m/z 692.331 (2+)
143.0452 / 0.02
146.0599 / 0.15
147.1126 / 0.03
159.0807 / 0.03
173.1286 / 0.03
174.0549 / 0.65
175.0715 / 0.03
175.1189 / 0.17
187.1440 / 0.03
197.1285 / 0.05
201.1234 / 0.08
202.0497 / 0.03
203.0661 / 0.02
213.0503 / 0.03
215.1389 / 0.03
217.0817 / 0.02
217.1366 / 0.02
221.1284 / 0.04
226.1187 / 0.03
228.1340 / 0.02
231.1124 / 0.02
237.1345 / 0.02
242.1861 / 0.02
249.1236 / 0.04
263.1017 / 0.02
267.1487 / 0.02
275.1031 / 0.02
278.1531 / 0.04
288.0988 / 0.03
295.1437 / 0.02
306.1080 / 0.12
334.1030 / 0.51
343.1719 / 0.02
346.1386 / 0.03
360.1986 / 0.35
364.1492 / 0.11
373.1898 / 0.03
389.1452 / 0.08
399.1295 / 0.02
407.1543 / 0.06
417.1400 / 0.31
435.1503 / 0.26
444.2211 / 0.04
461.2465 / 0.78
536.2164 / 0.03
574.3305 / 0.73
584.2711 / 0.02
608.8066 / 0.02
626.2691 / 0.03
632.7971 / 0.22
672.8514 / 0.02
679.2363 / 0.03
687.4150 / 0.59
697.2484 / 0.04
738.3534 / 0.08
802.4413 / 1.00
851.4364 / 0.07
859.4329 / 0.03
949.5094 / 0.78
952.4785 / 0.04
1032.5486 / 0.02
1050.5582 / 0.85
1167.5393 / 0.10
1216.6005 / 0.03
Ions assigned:
y1 +R	175.1189
y3 +GQ	360.1986
y4 +T	461.2465
y5 +L	574.3305
y6 +L	687.4150
y7 +D	802.4413
y8 +F	949.5094
y9 +T	1050.5582
b2 +DW[+31.9898]	334.1030
b3 +T	435.1503
b5 +FD	697.2484
y3-NH3	343.1719
y4-NH3	444.2211
y9-H2O	1032.5486
b3-H2O	417.1400
b5-H2O	679.2363
a2	306.1080
a3	407.1543
int(LT-CO)	187.1440
int(LT-H2O)	197.1285
int(LT)	215.1389
int(TF-CO)	221.1284
int(TF-H2O)	231.1124
int(TF)	249.1236
int(FD)	263.1017
int(TFD-H2O)	346.1386
int(TFD)	364.1492
Putative IDs:
1. DW[+31.9898]TFDLLTGQR (probable)
Monoisotopic mass: 1382.6466 Da
Matched intensity: 76%
Backbone bonds with an ion: 8 of 10
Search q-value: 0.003
Observed mass: 1382.647 Da

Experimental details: Material from Mus musculus was analysed. Experimental condition: material: RNA pull-down eluate from differentiated neuronal cell lysate; extract: desthiobiotinylated RNA affinity purification. Proteolytic enzyme: trypsin. Acquired on Q Exactive HF. Charge deconvolution was applied to those fragments whose charge was readable.